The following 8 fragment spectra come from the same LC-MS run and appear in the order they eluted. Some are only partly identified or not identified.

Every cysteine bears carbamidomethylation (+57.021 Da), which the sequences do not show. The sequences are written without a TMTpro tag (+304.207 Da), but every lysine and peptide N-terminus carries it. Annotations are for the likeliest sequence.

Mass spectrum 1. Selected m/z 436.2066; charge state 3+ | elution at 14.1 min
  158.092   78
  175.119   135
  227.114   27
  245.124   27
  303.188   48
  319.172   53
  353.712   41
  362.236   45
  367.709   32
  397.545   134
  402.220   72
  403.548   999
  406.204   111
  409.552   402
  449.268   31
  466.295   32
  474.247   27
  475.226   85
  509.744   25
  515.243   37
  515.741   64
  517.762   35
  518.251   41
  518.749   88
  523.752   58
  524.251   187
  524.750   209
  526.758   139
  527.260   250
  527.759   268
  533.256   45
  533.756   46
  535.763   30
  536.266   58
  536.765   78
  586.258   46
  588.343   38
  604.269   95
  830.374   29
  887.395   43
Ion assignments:
y1 +R 175.12
y3 +GS 319.17
y4 +S 406.20
b1 +G 362.24
b2 +S 449.27
b3(2+) +R 303.19
b4(2+) +E 367.71
y1-NH3 158.09
y2-NH3 245.12
y5-H3PO4 475.23
y6-H3PO4 604.27
b3-NH3 588.34
b5-H3PO4(2+) 402.22
b7-H3PO4(2+) 474.25
b8-H3PO4(2+) 517.76
parent-H3PO4(3+) 403.55
Matches:
#1 GSRES(+79.97)SGSR | 99%
PTMs: phosphorylation on S5
Precursor mass error: -1.5 ppm
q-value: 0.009

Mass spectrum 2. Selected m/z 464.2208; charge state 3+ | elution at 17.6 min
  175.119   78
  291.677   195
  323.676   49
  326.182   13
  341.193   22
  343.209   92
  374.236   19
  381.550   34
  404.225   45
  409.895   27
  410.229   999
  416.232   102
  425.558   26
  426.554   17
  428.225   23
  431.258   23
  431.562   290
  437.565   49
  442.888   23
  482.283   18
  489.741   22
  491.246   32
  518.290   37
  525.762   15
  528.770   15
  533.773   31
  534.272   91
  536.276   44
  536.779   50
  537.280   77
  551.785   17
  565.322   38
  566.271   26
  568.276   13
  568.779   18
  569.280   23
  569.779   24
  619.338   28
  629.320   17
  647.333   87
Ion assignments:
y1 +R 175.12
y3 +PA 343.21
y5(2+) +M(+15.99)R 323.68
y3-NH3 326.18
y4-NH3 482.28
y5-NH3 629.32
y5-CH4SO(2+) 291.68
b2-H3PO4 431.26
b3-H3PO4 518.29
b4-H3PO4 647.33
parent-H3PO4(3+) 431.56
parent-CH4SO(3+) 442.89
Matches:
#1 S(+79.97)GSEM(+15.99)RPAR | 75%
#2 SGS(+79.97)EM(+15.99)RPAR | 20%
The doubt is over which residue is modified.

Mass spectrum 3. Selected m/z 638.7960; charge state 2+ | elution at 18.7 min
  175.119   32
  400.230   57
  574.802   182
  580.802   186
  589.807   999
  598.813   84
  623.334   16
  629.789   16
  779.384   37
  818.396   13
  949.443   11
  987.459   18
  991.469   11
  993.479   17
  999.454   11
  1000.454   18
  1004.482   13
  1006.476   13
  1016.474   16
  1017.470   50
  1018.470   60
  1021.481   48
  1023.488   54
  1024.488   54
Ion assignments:
y1 +R 175.12
y4 +GPA 400.23
b4 623.33
b6-H3PO4 779.38
b9-H3PO4 1004.48
parent-H3PO4(2+) 589.81
parent-H2O(2+) 629.79
Matches:
#1 SSGSSS(+79.97)GPAR | 45%
#2 SSGSS(+79.97)SGPAR | 35%
The doubt is over which residue is modified.

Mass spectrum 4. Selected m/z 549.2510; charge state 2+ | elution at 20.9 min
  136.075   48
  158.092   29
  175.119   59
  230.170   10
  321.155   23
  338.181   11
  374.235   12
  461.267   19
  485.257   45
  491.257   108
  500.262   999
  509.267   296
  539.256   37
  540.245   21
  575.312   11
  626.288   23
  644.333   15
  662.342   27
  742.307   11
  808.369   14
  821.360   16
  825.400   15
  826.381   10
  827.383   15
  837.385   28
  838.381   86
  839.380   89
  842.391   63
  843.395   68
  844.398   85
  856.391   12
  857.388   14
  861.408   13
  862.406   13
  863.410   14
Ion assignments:
y1 +R 175.12
y2 +Y 338.18
y5 +GGS 539.26
y6 +S 626.29
y1-NH3 158.09
y2-NH3 321.16
b2-H3PO4 461.27
b4-H3PO4 575.31
b5-H3PO4 662.34
b5-H2O 742.31
b6-H3PO4 825.40
parent-H3PO4(2+) 500.26
parent-H2O(2+) 540.25
Imm-Y 136.08
Matches:
#1 S(+79.97)SGGSYR | 95%
PTMs: phosphorylation on S1
Precursor mass error: -0.0 ppm
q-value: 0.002

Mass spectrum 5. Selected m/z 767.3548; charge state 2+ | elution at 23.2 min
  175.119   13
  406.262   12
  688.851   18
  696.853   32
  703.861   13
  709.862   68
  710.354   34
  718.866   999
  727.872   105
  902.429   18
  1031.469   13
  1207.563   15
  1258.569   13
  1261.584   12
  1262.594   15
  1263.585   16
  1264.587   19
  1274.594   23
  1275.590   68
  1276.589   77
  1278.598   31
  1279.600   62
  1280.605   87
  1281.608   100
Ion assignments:
y1 +R 175.12
b1 +T 406.26
Matches:
#1 TEY(+79.97)QATHGSR | 25%
#2 TEYQATHGS(+79.97)R | 20%
#3 TEYQAT(+79.97)HGSR | 10%
The doubt is over which residue is modified.

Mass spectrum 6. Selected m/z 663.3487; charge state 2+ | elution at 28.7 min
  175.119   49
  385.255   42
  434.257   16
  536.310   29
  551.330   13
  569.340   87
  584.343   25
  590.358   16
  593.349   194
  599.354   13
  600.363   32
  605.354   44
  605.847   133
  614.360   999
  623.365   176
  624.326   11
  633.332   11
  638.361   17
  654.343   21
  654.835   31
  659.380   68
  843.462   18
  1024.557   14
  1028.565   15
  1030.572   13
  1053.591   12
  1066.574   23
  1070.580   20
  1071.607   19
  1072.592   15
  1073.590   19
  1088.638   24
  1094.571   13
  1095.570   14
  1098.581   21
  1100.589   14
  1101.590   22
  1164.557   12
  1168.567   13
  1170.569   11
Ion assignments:
y1 +R 175.12
y3 +PL 385.26
y5 +PS 569.34
b1 +E 434.26
b2 +R 590.36
y5-H2O 551.33
y6-H3PO4 638.36
b3-H3PO4 659.38
b5-H3PO4 843.46
b7-H3PO4 1053.59
parent-H3PO4(2+) 614.36
parent-H2O(2+) 654.34
parent-NH3(2+) 654.84
Matches:
#1 ERS(+79.97)PSPLR | 98%
PTMs: phosphorylation on S3
Precursor mass error: +0.3 ppm
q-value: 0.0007

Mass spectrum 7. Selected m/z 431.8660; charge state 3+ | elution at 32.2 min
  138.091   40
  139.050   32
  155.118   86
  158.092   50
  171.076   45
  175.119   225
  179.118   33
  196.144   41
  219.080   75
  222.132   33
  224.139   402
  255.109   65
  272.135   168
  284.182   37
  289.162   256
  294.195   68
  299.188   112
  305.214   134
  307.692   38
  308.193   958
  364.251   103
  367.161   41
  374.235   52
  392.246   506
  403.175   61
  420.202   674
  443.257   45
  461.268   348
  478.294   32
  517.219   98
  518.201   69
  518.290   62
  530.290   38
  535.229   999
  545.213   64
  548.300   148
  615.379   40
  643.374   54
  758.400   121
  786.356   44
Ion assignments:
y1 +R 175.12
y2 +N 289.16
y3 +M 420.20
y4 +D 535.23
b1 +S 392.25
y1-NH3 158.09
y2-NH3 272.14
y3-NH3 403.18
y4-H2O 517.22
y4-NH3 518.20
b2-H3PO4 461.27
b3-H3PO4 548.30
a1 364.25
tag ion 305.21
Matches:
#1 SS(+79.97)SLDMNR | 55%
#2 SSS(+79.97)LDMNR | 40%
The doubt is over which residue is modified.

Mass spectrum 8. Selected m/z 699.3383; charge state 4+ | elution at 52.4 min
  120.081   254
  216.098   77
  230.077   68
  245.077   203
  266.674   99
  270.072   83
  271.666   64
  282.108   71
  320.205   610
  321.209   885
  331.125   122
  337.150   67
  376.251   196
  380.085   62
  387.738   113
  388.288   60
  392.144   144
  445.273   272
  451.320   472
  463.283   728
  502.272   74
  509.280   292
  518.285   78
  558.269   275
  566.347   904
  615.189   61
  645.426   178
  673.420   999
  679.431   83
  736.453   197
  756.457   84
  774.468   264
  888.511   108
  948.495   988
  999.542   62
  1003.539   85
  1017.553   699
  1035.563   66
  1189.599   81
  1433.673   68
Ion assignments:
y1 +K 451.32
y2 +D 566.35
y3 +L 679.43
y4 +G 736.45
y7(2+) +PS(+79.97)D 558.27
b1 +A 376.25
b2 +S 463.28
b4 +PI 673.42
b5 +T 774.47
b6 +N 888.51
b7 +D 1003.54
b9 +GE 1189.60
b11 +DE 1433.67
y7-H3PO4 1017.55
y7-H3PO4(2+) 509.28
b2-H2O 445.27
b5-H2O 756.46
a4 645.43
TN internal 216.10
ND internal 230.08
ED internal 245.08
TND internal 331.13
PS(+79.97)D internal 380.09
DEF internal 392.14
Imm-F 120.08
Matches:
#1 ASPITNDGEDEFVPS(+79.97)DGLDK | 99%
PTMs: phosphorylation on S15
Precursor mass error: -0.1 ppm
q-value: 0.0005

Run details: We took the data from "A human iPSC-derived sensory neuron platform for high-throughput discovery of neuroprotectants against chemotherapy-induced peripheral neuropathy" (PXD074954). organism=Homo sapiens. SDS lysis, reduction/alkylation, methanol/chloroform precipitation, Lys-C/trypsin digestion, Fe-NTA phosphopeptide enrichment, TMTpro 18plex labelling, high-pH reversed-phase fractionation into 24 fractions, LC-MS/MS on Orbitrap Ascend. Digestion protease: trypsin. The mass spectrometer used was Orbitrap Ascend, with HCD as the fragmentation method.